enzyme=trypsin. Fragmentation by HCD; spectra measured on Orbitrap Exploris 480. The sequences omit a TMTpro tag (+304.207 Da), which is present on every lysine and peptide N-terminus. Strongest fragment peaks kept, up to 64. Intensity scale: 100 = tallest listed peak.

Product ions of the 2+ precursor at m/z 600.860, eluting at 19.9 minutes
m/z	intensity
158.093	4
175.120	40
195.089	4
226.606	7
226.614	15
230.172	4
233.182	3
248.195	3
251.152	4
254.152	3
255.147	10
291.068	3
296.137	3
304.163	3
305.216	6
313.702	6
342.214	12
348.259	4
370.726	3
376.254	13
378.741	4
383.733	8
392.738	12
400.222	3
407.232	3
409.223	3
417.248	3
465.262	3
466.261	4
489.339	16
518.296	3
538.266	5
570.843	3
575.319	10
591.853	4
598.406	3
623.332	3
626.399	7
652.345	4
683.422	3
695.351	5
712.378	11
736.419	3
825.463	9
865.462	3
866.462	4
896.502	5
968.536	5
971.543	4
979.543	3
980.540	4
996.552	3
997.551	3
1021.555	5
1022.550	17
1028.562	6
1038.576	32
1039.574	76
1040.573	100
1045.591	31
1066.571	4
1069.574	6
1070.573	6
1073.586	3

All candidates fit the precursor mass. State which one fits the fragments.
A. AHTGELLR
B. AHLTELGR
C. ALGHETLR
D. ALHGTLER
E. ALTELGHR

D

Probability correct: 99%
Assignments: 158.093: y1-NH3+, 175.120: y1+, 296.137: HGT internal, 304.163: y2+, 305.216: cleaved tag, 342.214: b4++, 348.259: a1+, 376.254: b1+, 383.733: b5-H2O++, 392.738: b5++, 400.222: y3-NH3+, 409.223: LHGT internal, 417.248: y3+, 489.339: b2+, 518.296: y4+, 575.319: y5+, 591.853: p-H2O++, 598.406: a3+, 626.399: b3+, 683.422: b4+, 695.351: y6-NH3+, 712.378: y6+, 825.463: y7+